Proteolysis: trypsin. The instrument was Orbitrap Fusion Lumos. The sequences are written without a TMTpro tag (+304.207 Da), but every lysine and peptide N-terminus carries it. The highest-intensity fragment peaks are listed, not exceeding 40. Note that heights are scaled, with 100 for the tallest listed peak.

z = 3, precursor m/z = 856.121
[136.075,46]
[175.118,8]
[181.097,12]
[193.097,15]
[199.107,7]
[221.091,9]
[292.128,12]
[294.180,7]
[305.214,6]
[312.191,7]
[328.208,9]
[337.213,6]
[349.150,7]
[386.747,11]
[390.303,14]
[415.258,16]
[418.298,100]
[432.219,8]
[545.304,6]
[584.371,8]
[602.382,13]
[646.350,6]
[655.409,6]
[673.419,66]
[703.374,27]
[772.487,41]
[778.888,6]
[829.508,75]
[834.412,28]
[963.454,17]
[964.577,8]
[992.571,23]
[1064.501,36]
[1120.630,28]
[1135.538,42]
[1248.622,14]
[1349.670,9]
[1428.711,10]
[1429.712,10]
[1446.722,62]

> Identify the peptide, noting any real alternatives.
IPSAVGYQPTLATEMGTLQER - 0.99

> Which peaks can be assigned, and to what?
136.075 Y immonium
175.118 y1+
181.097 int. PT-H2O
193.097 int. GY-CO
199.107 int. PT
221.091 int. GY
292.128 int. YQ
294.180 int. PTL-H2O
305.214 intact tag
312.191 int. PTL
349.150 int. GYQ
390.303 a1+
418.298 b1+
432.219 y3+
545.304 y4+
584.371 b3-H2O+
602.382 b3+
646.350 y5+
655.409 b4-H2O+
673.419 b4+
703.374 y6+
772.487 b5+
778.888 y14-H2O++
829.508 b6+
834.412 y7+
963.454 y8+
964.577 a7+
992.571 b7+
1064.501 y9+
1120.630 b8+
1135.538 y10+
1248.622 y11+
1349.670 y12+
1428.711 y13-H2O+
1429.712 y13-H2O+ isotope
1446.722 y13+

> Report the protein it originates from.
ATP synthase subunit beta (atpD, Q6MGM7), residues 268 to 288.

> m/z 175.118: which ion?
m/z 175.118, ion y1+, the last residue (R), charge 1+.

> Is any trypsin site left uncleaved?
None present.

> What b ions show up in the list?
b1, b3, b4, b5, b6, b7 and b8.